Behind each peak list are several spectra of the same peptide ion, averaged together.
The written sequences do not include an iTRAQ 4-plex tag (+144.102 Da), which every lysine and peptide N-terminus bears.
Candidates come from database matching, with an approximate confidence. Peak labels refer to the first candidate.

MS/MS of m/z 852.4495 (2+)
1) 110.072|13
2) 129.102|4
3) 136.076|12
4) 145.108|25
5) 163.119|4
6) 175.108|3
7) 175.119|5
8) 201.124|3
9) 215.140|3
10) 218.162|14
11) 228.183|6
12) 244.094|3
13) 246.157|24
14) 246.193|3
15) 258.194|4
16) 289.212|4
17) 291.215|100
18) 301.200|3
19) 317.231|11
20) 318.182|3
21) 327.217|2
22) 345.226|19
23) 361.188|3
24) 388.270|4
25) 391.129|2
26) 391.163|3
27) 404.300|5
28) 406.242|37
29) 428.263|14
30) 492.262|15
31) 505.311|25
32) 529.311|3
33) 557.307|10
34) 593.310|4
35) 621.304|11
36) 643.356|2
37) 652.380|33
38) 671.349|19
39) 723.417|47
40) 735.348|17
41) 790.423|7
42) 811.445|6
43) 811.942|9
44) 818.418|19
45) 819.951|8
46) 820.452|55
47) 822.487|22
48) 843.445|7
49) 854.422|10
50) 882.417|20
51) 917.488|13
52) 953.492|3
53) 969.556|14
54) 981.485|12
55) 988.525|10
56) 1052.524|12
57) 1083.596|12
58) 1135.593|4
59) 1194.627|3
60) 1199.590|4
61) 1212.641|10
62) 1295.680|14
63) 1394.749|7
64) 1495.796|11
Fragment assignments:
  291.215 y1 +K
  406.242 y2 +D
  505.311 y3 +V
  652.380 y4 +F
  723.417 y5 +A
  822.487 y6 +V
  969.556 y7 +F
  1083.596 y8 +N
  1212.641 y9 +E
  246.157 b1 +T
  345.226 b2 +V
  492.262 b3 +M[Oxidation]
  621.304 b4 +E
  735.348 b5 +N
  882.417 b6 +F
  981.485 b7 +V
  1052.524 b8 +A
  1199.590 b9 +F
  1194.627 y9-H2O
  1295.680 y10-CH4SO
  1394.749 y11-CH4SO
  327.217 b2-H2O
  428.263 b3-CH4SO
  557.307 b4-CH4SO
  671.349 b5-CH4SO
  818.418 b6-CH4SO
  917.488 b7-CH4SO
  988.525 b8-CH4SO
  1135.593 b9-CH4SO
  218.162 a1
  317.231 a2
  593.310 a4
  854.422 a6
  953.492 a7
  820.452 p-CH4SO^2+
  843.445 p-H2O^2+
  244.094 int(EN)
  318.182 int(FVA)
  361.188 int(NFV)
  391.129 int(M[Oxidation]EN)
  391.163 int(ENF)
  145.108 intact tag
Proposed peptide: TVM[Oxidation]ENFVAFVDK (very high)
Elemental formula: C72[13C]6H122N16[15N]2O22S
Calculated mass: 1702.8844 Da
Bonds covered: 11 of 11

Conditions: Organism of origin: Plasmodium falciparum. The data were collected using HCD fragmentation.